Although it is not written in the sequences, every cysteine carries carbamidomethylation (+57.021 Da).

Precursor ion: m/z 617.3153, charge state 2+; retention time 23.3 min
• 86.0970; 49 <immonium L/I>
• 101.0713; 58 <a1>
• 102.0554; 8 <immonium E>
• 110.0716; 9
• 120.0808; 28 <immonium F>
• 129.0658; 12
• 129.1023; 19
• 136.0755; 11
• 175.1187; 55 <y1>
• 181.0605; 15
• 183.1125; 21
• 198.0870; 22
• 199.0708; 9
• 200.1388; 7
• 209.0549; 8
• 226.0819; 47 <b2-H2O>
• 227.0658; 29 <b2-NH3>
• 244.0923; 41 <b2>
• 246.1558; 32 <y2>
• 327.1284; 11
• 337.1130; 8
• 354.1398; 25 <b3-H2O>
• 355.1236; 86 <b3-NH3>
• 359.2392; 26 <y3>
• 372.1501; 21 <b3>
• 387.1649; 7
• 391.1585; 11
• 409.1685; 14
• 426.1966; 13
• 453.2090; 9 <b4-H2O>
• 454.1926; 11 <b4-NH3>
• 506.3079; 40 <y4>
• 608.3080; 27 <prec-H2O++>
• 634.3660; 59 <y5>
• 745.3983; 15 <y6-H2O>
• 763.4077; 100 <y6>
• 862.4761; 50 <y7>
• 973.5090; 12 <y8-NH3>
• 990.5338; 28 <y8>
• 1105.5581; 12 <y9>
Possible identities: {"QDQVEQFLAR": "99%"}
Mods: none
Formula: C53H84N16O18
Monoisotopic mass: 1232.6149 Da
Error: +0.9 ppm
Intensity explained: 81%
Backbone bonds with an ion: 9 of 9
Protein's organism: Homo sapiens
Residues whose order the peaks leave open: none

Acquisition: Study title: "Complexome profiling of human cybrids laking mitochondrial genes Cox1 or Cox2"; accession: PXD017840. The specimen is from Homo sapiens. The peptides come from proteins digested with trypsin. Precursors were fragmented using HCD; instrument: Q Exactive.